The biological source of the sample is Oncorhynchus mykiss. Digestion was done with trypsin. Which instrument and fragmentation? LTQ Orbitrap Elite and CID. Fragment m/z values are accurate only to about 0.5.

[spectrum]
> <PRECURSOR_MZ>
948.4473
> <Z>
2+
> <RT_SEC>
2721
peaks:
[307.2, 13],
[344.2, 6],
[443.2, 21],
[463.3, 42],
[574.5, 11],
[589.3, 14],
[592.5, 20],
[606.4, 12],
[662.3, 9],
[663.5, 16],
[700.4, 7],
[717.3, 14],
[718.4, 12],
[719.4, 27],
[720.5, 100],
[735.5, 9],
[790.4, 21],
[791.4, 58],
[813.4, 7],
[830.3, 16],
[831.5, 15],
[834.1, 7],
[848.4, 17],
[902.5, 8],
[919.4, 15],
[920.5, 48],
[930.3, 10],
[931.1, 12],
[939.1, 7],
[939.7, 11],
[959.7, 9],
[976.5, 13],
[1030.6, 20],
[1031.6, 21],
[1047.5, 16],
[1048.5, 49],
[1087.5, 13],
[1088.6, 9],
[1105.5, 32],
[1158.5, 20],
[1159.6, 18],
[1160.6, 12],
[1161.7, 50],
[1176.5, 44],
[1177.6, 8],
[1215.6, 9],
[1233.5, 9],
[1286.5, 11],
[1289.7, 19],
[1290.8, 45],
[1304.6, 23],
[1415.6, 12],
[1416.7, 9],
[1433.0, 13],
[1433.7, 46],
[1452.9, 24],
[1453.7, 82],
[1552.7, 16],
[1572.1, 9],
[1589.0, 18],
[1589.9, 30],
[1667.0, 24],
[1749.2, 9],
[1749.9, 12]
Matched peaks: {"y_2": 307.2, "y_4": 463.3, "y_5": 592.5, "y_6": 663.5, "y_7": 720.5, "y_8": 791.4, "y_9": 920.5, "y_10": 1048.5, "y_11": 1161.7, "y_12": 1290.8, "y_13": 1453.7, "y_14": 1552.7, "y_15": 1667.0, "y_15++": 834.1, "b_3": 344.2, "b_4": 443.2, "b_5": 606.4, "b_6": 735.5, "b_7": 848.4, "b_8": 976.5, "b_9": 1105.5, "b_10": 1176.5, "b_11": 1233.5, "b_12": 1304.6, "b_13": 1433.7, "b_15": 1589.9, "b_16": 1749.9, "y_5-H2O": 574.5, "y_9-H2O": 902.5, "y_10-H2O": 1030.6, "y_10-NH3": 1031.6, "b_5-NH3": 589.3, "b_6-H2O": 717.3, "b_7-H2O": 830.3, "b_9-H2O": 1087.5, "b_10-H2O": 1158.5, "b_11-H2O": 1215.6, "b_13-H2O": 1415.6, "prec-H2O++": 939.7, "b_9-H2O isotope": 1088.6, "b_10 isotope": 1177.6}
Candidates, best first:
1) TQNVYELQEAGAQ(+0.98)GVC(+57.02)K: 99%
Modifications: deamidation on Q13 and carbamidomethylation on C16 | Precursor mass error: +3.7 ppm | Share of listed intensity explained: 77% | Backbone bonds with an ion: 14 of 16 | Measured neutral mass: 1894.880 Da | Stretches of unproven order: T1-Q2, G14-V15